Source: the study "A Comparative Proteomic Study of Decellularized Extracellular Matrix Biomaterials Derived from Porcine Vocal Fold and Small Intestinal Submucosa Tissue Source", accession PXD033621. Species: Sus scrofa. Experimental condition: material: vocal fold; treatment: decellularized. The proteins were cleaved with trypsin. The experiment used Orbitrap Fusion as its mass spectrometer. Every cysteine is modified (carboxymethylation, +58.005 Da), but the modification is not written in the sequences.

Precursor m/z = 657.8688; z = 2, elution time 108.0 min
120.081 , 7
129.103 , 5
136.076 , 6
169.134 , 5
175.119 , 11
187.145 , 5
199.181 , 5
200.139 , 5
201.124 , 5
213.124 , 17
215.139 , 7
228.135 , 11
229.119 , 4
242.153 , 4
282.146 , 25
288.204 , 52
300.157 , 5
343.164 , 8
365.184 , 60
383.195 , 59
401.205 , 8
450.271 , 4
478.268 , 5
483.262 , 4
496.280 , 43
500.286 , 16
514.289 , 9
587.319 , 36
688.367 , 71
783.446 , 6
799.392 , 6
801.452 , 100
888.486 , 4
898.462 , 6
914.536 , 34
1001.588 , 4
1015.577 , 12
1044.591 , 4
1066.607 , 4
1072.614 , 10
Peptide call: [Formyl]-IASTILTSPDLR - probable
Mods: formylation on the N-terminus
Molecular formula: C57H99N15O20
Precursor error: +3.0 ppm
Intensity explained: 77%
Cleavages seen: 9 of 11
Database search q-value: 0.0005
Observed mass: 1313.723 Da
Peak assignments:
* 175.12 = y1
* 187.15 = int TI-CO
* 201.12 = int DL-CO
* 213.12 = b2
* 215.14 = int TI
* 229.12 = int DL
* 282.15 = b3-H2O
* 288.20 = y2
* 300.16 = b3
* 383.20 = b4-H2O
* 401.21 = b4
* 483.26 = y4-NH3
* 496.28 = b5-H2O
* 500.29 = y4
* 514.29 = b5
* 587.32 = y5
* 688.37 = y6
* 783.45 = y7-H2O
* 801.45 = y7
* 914.54 = y8
* 1015.58 = y9